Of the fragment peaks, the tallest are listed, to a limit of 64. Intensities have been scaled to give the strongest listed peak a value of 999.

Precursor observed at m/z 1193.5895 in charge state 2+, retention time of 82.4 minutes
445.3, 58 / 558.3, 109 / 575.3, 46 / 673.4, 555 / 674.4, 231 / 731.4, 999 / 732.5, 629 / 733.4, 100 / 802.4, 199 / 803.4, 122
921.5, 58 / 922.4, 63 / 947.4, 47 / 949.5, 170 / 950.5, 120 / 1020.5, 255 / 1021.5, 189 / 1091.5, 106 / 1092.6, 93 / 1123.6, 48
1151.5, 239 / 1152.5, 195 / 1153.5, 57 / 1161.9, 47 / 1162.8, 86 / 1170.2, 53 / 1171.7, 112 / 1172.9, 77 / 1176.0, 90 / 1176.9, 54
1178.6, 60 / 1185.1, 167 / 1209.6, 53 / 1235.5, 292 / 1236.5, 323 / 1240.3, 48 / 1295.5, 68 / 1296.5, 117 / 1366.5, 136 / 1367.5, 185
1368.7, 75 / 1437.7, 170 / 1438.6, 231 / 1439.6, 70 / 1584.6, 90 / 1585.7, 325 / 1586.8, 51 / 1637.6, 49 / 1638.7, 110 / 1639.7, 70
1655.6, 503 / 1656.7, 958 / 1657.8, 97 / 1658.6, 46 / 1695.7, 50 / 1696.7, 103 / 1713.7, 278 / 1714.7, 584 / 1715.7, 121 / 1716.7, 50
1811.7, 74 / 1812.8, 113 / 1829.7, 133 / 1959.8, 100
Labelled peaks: {"575.3": "y5", "674.4": "y6 +V", "731.4": "y7 +G", "947.4": "y9 +TD", "1091.5": "y11 +GS", "1178.6": "y12 +S", "1235.5": "y13 +G", "1366.5": "y14 +M", "1437.7": "y15 +A", "1584.6": "y16 +F", "1713.7": "y17 +E", "445.3": "b2 +(tmt)-TN", "558.3": "b3 +L", "673.4": "b4 +D", "802.4": "b5 +E", "949.5": "b6 +F", "1020.5": "b7 +A", "1151.5": "b8 +M", "1295.5": "b10 +GS", "1655.6": "b14", "1696.7": "y17-NH3", "1637.6": "b14-H2O", "1638.7": "b14-NH3", "921.5": "a6", "1123.6": "a8", "803.4": "b5 13C", "950.5": "b6 13C", "1021.5": "b7 13C", "1092.6": "y11 13C", "1152.5": "b8 13C", "1639.7": "b14-NH3 13C"}
Suggested sequence: (tmt)-TNLDEFAMGSGSTDGVFGPVR
P(correct): 0.99
PTMs: a TMT 6/10/11-plex tag on the N-terminus; Theoretical neutral mass: 2385.1474 Da; Precursor error: +7.2 ppm; Matched intensity: 52%; Taxon: Mus musculus

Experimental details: Derived from Mus musculus. Digestion protease: trypsin. Note that the data were acquired on LTQ Orbitrap Velos with CID fragmentation. The fragment scans are low resolution (about ±0.5 m/z).